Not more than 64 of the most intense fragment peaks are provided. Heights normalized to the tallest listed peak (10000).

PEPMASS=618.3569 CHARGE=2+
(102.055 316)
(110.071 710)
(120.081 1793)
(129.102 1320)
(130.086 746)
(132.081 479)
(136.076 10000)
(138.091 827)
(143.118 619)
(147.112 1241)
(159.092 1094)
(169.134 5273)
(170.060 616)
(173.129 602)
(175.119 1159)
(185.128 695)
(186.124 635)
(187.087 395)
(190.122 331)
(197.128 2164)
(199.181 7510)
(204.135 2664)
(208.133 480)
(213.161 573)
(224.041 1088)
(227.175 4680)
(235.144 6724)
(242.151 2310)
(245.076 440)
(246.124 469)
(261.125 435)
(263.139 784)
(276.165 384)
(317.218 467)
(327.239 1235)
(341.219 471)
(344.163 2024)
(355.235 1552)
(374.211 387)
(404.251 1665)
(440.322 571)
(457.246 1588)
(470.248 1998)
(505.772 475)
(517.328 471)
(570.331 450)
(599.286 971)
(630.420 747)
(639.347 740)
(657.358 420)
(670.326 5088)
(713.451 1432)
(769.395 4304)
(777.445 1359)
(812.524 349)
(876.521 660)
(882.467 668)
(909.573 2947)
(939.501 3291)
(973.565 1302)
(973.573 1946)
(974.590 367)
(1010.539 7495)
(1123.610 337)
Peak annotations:
- y1-H2O+, 129.102
- y1-NH3+, 130.086
- immonium Y, 136.076
- y1+, 147.112
- y2-H2O+, 186.124
- y2+, 204.135
- a2+, 235.144
- b2+, 263.139
- y3+, 317.218
- int(PVM[Oxidation]), 344.163
- int(M[Oxidation]LL), 374.211
- y4+, 404.251
- int(PVM[Oxidation]L), 457.246
- y5+, 517.328
- int(PVM[Oxidation]LL), 570.331
- y6+, 630.420
- y7-CH4SO+, 713.451
- y7+, 777.445
- y8-CH4SO+, 812.524
- y8+, 876.521
- y9-CH4SO+, 909.573
- y9+, 973.573
Candidates, best first:
1. YVPVM[Oxidation]LLSIGK: uncertain
2. YVPVM[Oxidation]LISIGK: uncertain
Precursor neutral mass: 1234.699 Da

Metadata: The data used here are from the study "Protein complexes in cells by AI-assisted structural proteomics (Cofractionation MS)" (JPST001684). The sample comes from Bacillus subtilis subsp. subtilis str. 168. Sample conditions: strain: 168. Peptides were generated by digestion with trypsin. The measurements were made on Q Exactive.